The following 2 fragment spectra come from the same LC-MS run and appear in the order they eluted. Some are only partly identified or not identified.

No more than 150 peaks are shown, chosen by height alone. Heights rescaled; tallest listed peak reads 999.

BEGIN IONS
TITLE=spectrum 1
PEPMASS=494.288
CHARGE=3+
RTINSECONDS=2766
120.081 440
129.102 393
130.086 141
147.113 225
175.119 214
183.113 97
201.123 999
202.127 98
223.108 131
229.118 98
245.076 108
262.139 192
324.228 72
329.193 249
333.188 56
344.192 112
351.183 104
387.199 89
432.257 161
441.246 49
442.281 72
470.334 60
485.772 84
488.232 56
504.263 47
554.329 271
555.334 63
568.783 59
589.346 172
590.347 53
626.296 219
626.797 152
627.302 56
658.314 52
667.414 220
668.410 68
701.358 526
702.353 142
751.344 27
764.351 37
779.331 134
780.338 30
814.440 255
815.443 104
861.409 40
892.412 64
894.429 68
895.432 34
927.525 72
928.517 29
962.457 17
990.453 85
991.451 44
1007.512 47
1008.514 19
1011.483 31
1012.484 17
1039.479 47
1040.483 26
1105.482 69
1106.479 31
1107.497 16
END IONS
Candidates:
1. SGKAPILIATD(-18.01)VASR, probability 55%
2. SGKAPILIAT(-18.01)DVASR, probability 35%
The doubt is over which residue is modified.
Organism: Mus musculus
Assigned peaks (top candidate): 175.119 (y_1), 333.188 (y_3), 432.257 (y_4), 701.358 (y_7), 351.183 (y_7++), 814.440 (y_8), 927.525 (y_9), 344.192 (b_4), 441.246 (b_5), 554.329 (b_6), 667.414 (b_7), 324.228 (int(PIL)), 555.334 (b_6 isotope), 815.443 (y_8 isotope)

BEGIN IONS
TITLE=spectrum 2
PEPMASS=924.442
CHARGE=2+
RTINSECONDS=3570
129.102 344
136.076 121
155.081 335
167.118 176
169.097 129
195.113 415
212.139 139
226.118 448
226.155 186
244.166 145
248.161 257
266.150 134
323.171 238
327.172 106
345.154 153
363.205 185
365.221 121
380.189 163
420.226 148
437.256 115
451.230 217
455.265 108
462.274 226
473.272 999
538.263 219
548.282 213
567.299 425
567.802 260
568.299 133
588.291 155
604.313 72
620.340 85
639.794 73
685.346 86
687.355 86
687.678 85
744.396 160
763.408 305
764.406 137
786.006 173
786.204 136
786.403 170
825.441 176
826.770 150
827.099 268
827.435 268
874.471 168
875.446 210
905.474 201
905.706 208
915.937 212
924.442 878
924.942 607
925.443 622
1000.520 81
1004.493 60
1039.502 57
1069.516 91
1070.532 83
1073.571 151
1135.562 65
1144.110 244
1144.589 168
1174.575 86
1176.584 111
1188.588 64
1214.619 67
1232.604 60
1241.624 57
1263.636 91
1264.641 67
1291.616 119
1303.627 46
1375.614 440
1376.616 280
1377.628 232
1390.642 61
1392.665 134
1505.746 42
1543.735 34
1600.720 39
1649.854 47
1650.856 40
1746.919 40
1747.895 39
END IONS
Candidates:
1. WGTLTDCVVM(+15.99)RD(-18.01)PQTK, probability 20%
2. WGTLTD(-18.01)CVVM(+15.99)RDPQTK, probability 5%
3. WGTLT(-18.01)DCVVM(+15.99)RDPQTK, probability 5%
4. something else, probability 70%
The doubt is over which residue is modified.
Assigned peaks (top candidate): 248.161 (y_2), 473.272 (y_4), 1174.575 (y_10), 1390.642 (y_12), 345.154 (b_3), 639.794 (b_11++), 1375.614 (b_12), 1600.720 (b_14), 129.102 (y_1-H2O), 455.265 (y_4-H2O), 915.937 (prec-NH3++), 924.442 (prec++), 924.942 (prec++ isotope), 925.443 (prec++ 2nd isotope), 1376.616 (b_12 isotope), 1377.628 (b_12 2nd isotope)

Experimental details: Source species: Mus musculus. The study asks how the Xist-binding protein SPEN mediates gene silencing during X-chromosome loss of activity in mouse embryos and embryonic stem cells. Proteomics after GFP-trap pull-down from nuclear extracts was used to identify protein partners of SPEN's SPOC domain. Nuclear extracts from 50 million cells, sonication and Benzonase digestion, overnight GFP-trap magnetic agarose immunoprecipitation, five washes. Experimental condition: material: nuclear extract; extract: GFP-trap immunoprecipitate. Digestion of the proteins employed trypsin. Acquisition: HCD on Q Exactive HF-X.